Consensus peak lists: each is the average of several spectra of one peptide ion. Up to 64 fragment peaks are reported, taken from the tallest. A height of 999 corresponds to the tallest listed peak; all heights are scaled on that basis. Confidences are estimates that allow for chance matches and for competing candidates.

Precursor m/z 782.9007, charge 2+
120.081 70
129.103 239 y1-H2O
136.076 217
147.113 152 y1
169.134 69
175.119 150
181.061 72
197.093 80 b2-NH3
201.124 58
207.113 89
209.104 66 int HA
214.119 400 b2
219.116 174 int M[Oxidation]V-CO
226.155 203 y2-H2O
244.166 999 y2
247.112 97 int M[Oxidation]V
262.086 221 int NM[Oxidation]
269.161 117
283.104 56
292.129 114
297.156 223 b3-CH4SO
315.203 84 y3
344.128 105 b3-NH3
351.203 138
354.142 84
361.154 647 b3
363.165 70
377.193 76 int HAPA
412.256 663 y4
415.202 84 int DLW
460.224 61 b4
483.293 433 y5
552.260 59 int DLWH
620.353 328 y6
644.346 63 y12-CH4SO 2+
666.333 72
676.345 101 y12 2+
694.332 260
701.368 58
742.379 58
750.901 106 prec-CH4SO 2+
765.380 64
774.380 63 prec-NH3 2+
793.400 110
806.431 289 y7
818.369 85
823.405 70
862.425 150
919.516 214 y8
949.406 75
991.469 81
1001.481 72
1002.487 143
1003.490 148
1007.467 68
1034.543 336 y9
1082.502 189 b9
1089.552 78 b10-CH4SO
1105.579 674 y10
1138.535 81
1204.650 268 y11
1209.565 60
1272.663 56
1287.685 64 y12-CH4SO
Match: VNM[Oxidation]VADLWHAPAPK, 99%
Chemical formula: C71H109N19O19S
Calculated mass: 1563.7868 Da
Intensity explained: 72%
Bonds covered: 12 of 13

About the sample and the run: The material is from Escherichia coli. For these spectra the fragmentation method was HCD.